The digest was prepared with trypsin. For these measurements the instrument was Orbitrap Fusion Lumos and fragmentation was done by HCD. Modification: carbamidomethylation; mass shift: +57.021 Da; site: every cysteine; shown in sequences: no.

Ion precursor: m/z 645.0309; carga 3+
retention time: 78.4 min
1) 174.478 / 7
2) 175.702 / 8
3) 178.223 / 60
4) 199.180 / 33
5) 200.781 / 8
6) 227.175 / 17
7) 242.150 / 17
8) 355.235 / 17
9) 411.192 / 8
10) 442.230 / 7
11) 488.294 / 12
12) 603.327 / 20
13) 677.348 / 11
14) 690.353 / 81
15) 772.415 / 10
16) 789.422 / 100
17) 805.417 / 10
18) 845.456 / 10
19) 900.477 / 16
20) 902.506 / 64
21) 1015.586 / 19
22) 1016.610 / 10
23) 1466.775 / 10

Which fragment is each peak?
488.294 y3 +K(+114.04)AR | 690.353 y5 +SD | 789.422 y6 +V | 902.506 y7 +I | 1015.586 y8 +L | 227.175 b2 +IL | 355.235 b3 +Q | 900.477 b8-18 | 199.180 a2 | 242.150 internal LQ | 442.230 internal QIAE

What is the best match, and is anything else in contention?
1. ILQIAESYLIVSDK(+114.04)AR (confident, 99%)

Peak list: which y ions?
y3, y5, y6, y7 and y8.

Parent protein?
Tubulin-specific chaperone D (TBCD, Q9BTW9), residues 189 to 204.

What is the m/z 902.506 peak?
m/z 902.506 is y7: the last 7 residues (IVSDKAR), charge 1+.